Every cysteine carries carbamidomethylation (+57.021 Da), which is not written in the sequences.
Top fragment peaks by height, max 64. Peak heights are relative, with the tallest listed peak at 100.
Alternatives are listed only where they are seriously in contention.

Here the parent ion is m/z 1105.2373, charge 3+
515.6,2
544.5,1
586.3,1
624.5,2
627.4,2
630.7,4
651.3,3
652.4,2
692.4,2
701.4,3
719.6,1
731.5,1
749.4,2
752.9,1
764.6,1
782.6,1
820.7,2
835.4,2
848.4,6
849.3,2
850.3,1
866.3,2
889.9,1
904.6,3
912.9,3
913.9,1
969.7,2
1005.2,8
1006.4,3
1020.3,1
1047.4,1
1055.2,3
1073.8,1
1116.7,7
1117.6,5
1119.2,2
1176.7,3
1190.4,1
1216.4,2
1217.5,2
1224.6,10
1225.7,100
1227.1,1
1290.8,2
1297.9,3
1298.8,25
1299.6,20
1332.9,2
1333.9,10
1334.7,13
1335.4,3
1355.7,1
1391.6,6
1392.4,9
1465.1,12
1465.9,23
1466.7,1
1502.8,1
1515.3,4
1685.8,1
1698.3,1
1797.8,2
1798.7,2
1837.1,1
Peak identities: 651.3 -> y5 | 835.4 -> y7 +AI | 1116.7 -> y10 +PAL | 912.9 -> y16++ | 1005.2 -> y18++ +AI | 1224.6 -> y22++ | 1333.9 -> y24++ +AF | 1391.6 -> y25++ +D | 1465.1 -> y26++ +F | 701.4 -> b8-H2O | 848.4 -> b9-H2O | 849.3 -> b9-H2O isotope | 1117.6 -> y10 isotope
First choice: GAGTVFDAFPDQVAIQLNDTHPALAIPELMR[Label:13C(6)], 0.90
Modifications: a heavy SILAC label on R31; Molecular formula: C142[13C]6H231N39O45S; Monoisotopic mass: 3312.6908 Da; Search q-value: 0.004; From protein: Glycogen phosphorylase, liver form (PYGL, P06737); Protein positions: 322-352; Order taken from the database: G1-V5, A8-F9, P10-V13, A14-I15, Q16-H21, P22-L24, A25-I26, P27-R31

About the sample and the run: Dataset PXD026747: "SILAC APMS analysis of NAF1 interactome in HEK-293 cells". Source organism: Homo sapiens. Sample details: strain: Flp-In T-REx 293; material: cells; time: 3 h induction. Digestion enzyme: trypsin. The data come from LTQ Orbitrap Elite. Fragment masses are of low resolution, good to about 0.5 m/z.